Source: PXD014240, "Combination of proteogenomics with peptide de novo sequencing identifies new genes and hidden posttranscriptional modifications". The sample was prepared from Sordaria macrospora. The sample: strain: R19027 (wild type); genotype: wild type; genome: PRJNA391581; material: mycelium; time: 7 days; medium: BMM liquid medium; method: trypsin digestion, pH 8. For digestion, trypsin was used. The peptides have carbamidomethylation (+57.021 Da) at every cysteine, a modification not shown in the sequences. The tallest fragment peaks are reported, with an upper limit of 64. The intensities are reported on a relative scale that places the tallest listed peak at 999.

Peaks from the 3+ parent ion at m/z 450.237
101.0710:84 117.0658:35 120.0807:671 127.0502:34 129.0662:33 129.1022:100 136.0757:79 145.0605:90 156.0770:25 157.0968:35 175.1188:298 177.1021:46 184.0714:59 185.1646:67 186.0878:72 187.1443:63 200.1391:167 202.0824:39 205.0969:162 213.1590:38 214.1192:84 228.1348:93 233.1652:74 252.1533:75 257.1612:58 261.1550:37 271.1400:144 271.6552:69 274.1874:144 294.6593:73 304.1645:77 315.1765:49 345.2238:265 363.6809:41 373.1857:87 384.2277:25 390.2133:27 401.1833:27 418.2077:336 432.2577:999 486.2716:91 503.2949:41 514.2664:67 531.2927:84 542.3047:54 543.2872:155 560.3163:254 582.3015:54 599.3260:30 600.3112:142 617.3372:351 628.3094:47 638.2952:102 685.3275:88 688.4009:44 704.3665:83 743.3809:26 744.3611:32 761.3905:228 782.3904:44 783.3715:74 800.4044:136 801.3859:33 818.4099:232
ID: FGVNIGGSGQSAVR
Posterior probability: 99%
Runners-up: none found
Formula: C57H93N19O19
Bonds covered: 12 of 13
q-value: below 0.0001
Source protein: 4-aminobutyrate aminotransferase (SMACR_01953, A0A8S8ZN27)
Residues: 476-489
Residues whose order the peaks leave open: F1-G2
Assignments: {"y1 +R": 175.12, "y2 +V": 274.19, "y3 +A": 345.22, "y4 +S": 432.26, "y5 +Q": 560.32, "y6 +G": 617.34, "y7 +S": 704.37, "y8 +G": 761.39, "y9 +G": 818.41, "b2 +FG": 205.10, "b3 +V": 304.16, "b4 +N": 418.21, "b5 +I": 531.29, "y2-NH3": 257.16, "y5-H2O": 542.30, "y5-NH3": 543.29, "y5-H2O++": 271.66, "y6-H2O": 599.33, "y6-NH3": 600.31, "y8-H2O": 743.38, "y8-NH3": 744.36, "y9-H2O": 800.40, "y9-NH3": 801.39, "b4-NH3": 401.18, "b5-NH3": 514.27, "b7-NH3": 628.31, "a2": 177.10, "a4": 390.21, "a5": 503.29, "int(GS-CO)": 117.07, "int(GS-H2O)": 127.05, "int(GV-CO)": 129.10, "int(GS)": 145.06, "int(GV)": 157.10, "int(GGS-H2O)": 184.07, "int(GQ)": 186.09, "int(NI-CO)": 200.14, "int(GGS)": 202.08, "int(VN)": 214.12, "int(NI)": 228.13, "int(GVN)": 271.14, "immonium Q": 101.07, "immonium F": 120.08}